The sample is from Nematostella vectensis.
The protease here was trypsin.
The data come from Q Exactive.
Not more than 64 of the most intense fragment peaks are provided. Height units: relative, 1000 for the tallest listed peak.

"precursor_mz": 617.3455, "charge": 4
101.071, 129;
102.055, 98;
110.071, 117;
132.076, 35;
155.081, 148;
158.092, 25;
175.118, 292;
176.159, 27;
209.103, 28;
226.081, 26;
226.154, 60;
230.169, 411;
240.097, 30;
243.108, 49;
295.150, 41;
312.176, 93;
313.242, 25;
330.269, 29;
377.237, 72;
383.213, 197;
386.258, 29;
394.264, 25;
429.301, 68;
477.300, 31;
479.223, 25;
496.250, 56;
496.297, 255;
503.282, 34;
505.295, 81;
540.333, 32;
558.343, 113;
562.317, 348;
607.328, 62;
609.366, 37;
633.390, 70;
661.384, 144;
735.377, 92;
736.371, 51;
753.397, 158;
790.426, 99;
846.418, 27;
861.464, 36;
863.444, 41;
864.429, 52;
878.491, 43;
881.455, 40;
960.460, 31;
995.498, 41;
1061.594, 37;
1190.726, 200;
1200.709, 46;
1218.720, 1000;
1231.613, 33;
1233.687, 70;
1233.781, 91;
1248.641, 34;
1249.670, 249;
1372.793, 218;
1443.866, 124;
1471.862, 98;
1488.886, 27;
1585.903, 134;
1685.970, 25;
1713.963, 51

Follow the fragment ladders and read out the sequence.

The precursor ion at m/z 617.3455 carries charge 4+, so its neutral mass is 2465.353 Da.

The y-ion series, read from the C-terminus, with a start of 19.018 (water plus a proton):
y1 175.118: +156.100 = R
y2 312.176: +137.058 = H
y3 383.213: +71.037 = A
y4 496.297: +113.084 = L/I
y6 753.397: +257.100 = a mass that would fit A + W, or C(+57.02) + P, or E + Q
y7 881.455: +128.058 = Q
y8 995.498: +114.043 = N
y 1248.641: +253.143 = a mass that would fit P + R
Intact peptide (MH+) less the final y ion: 1217.72 = a stretch that the mass alone does not identify

b series, read from the N-terminus, beginning at a proton (1.007):
b1 377.237: +376.230 = F with the terminal +229.16
b2 505.295: +128.058 = Q
b3 562.317: +57.022 = G
b4 661.384: +99.067 = V
b5 790.426: +129.042 = E
b6 861.464: +71.038 = A
b7 1218.720: +357.256 = K(+229.16)
b9 1372.793: +154.073 = a mass that would fit G + P
b10 1471.862: +99.069 = V
b11 1585.903: +114.041 = N
b12 1713.963: +128.060 = Q

Reading, N- to C-terminus: (+229.16)-FQGVEAK(+229.16)[gap 154.073]VNQ[gap 257.100]LAHR (unresolved stretches are given as masses). Any L could be I.

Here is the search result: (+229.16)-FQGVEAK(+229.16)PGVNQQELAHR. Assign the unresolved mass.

- PG: calculated 154.074, observed 154.073
- QE: calculated 257.101, observed 257.100
Calculated mass 2465.354 Da; observed 2465.353 Da.

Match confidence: 99%
Interpreted peaks: {"y1": 175.118, "y2": 312.176, "y3": 383.213, "y4": 496.297, "y6": 753.397, "y7": 881.455, "y8": 995.498, "y11": 1248.641, "b1": 377.237, "b2": 505.295, "b3": 562.317, "b4": 661.384, "b5": 790.426, "b6": 861.464, "b7": 1218.720, "b9": 1372.793, "b10": 1471.862, "b11": 1585.903, "b12": 1713.963, "y1-NH3": 158.092, "y2-NH3": 295.150, "y5-H2O": 607.328, "y6-NH3": 736.371, "y7-H2O": 863.444, "y7-NH3": 864.429, "y11-NH3": 1231.613, "b7-H2O": 1200.709, "a2": 477.300, "a4": 633.390, "a7": 1190.726, "a10": 1443.866, "a12": 1685.970, "parent(2+)": 1233.687, "internal PG": 155.081, "internal AH": 209.103, "internal NQ": 243.108, "internal AK(+229.16)": 429.301, "internal PGVNQ": 496.250, "internal EAK(+229.16)-H2O": 540.333, "internal EAK(+229.16)": 558.343, "imm(Q)": 101.071, "imm(E)": 102.055, "imm(H)": 110.071, "whole tag": 230.169}